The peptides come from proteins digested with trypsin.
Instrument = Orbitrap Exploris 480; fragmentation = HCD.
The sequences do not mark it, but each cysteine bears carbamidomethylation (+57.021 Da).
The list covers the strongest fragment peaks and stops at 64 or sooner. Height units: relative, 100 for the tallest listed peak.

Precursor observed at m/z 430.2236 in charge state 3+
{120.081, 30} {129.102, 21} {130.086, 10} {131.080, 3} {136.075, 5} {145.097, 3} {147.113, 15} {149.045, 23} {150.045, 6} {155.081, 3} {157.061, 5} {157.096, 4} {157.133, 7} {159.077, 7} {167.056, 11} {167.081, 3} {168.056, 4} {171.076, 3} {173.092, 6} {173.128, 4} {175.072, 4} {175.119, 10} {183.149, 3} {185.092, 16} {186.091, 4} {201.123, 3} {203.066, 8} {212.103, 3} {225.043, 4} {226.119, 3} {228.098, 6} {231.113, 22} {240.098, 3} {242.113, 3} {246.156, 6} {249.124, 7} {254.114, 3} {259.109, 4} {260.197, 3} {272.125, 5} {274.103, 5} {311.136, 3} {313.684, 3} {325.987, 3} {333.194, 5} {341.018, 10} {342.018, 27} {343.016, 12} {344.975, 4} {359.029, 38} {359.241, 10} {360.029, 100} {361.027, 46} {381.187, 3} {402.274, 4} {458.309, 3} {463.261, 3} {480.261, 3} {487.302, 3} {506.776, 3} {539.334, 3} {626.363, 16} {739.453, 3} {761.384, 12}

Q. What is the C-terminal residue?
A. K, lysine.

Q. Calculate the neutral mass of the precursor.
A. A neutral mass of 1287.649 Da follows from (m/z − 1.00728) × 3.

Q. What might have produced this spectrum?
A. EFSDAISHGVVK (prob. 99%)

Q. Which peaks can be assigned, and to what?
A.
| m/z | ion |
|---|---|
| 147.113 | y1 +K |
| 173.128 | y3++ +VV |
| 402.274 | y4 +G |
| 539.334 | y5 +H |
| 626.363 | y6 +S |
| 313.684 | y6++ |
| 739.453 | y7 +I |
| 463.261 | y9++ +DA |
| 506.776 | y10++ +S |
| 129.102 | y1-H2O |
| 130.086 | y1-NH3 |
| 259.109 | b2-H2O |
| 249.124 | a2 |
| 120.081 | imm(F) |

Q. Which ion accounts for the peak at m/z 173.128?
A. The peak at m/z 173.128 belongs to y3++, i.e. the last 3 residues (VVK), charge 2+.

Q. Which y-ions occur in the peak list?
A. y1, y3, y4, y5, y6, y7, y9 and y10.

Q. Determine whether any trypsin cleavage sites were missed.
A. Zero missed sites.